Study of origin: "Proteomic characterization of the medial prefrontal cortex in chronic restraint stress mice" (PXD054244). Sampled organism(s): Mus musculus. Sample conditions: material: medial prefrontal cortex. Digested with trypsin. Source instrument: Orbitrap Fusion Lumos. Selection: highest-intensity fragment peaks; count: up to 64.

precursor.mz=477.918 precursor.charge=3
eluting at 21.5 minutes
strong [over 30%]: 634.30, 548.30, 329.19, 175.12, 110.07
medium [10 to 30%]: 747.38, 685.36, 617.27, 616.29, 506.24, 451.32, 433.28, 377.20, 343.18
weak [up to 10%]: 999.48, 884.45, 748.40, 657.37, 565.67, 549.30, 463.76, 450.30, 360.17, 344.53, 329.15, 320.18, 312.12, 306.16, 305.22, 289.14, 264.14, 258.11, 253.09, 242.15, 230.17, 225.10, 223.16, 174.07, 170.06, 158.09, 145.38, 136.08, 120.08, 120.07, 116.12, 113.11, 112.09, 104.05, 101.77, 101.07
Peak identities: y(1) 175.12, y(2) 306.16, y(3) 377.20, y(4) 506.24, y(5) 634.30, y(6) 747.38, y(7) 884.45, y(8) 999.48, b(1) 433.28, b(2) 548.30, b(3) 685.36, b(3)++ 343.18, b(5)++ 463.76, y(1)-NH3 158.09, y(2)-NH3 289.14, y(3)-NH3 360.17, y(5)-H2O 616.29, y(5)-NH3 617.27, a(3) 657.37, int. DH-CO 225.10, int. IQ 242.15, int. DH 253.09, int. QE 258.11, int. QEA 329.15, imm(Q) 101.07, imm(M) 104.05, imm(H) 110.07, imm(R-NH3) 112.09, cleaved tag 305.22
Suggested sequence: (tmtpro)-QDHIQEAMR
Match confidence: confident
Modifications: a TMTpro tag on the N-terminus
Protein match: Dedicator of cytokinesis protein 3 (Dock3, Q8CIQ7)
Neutral mass: 1430.732 Da
Order taken from the database: none